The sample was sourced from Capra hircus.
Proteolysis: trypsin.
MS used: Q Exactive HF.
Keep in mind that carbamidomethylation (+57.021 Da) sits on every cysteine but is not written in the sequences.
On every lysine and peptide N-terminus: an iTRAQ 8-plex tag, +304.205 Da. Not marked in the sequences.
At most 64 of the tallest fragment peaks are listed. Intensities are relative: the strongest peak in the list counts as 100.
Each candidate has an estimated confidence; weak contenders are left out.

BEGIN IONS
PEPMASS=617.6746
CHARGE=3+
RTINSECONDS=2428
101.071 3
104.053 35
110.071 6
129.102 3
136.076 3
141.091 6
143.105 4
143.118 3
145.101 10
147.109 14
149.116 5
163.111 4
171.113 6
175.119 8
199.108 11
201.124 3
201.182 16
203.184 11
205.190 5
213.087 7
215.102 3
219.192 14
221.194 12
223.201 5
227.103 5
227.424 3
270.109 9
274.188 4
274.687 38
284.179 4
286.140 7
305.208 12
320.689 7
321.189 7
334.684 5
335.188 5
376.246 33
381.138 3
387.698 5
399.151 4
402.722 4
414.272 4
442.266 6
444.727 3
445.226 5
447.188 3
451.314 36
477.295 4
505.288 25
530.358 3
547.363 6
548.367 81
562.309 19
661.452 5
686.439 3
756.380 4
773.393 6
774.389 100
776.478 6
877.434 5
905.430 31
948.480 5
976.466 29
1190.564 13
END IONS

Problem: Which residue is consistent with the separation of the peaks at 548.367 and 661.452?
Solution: The gap is 113.085, which matches leucine or isoleucine (L/I), residue mass 113.084.

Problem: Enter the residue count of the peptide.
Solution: Residue count: 12.

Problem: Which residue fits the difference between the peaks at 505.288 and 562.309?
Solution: The gap is 57.021, which matches glycine (G), residue mass 57.021.

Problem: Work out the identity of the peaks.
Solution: 451.31 [y1] | 548.37 [y2] | 274.69 [y2++] | 661.45 [y3] | 776.48 [y4] | 376.25 [b1] | 505.29 [b2] | 562.31 [b3] | 774.39 [b5] | 905.43 [b6] | 976.47 [b7] | 1190.56 [b9] | 530.36 [y2-H2O] | 756.38 [b5-H2O] | 477.30 [a2] | 877.43 [a6] | 143.12 [internal-AV-CO] | 171.11 [internal-AV] | 213.09 [internal-PD] | 215.10 [internal-VD] | 270.11 [internal-GPD] | 286.14 [internal-AVD] | 399.15 [internal-EGPD] | 104.05 [M immonium] | 305.21 [tag ion]

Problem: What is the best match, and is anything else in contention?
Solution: AEGPDMAVDLPK 0.99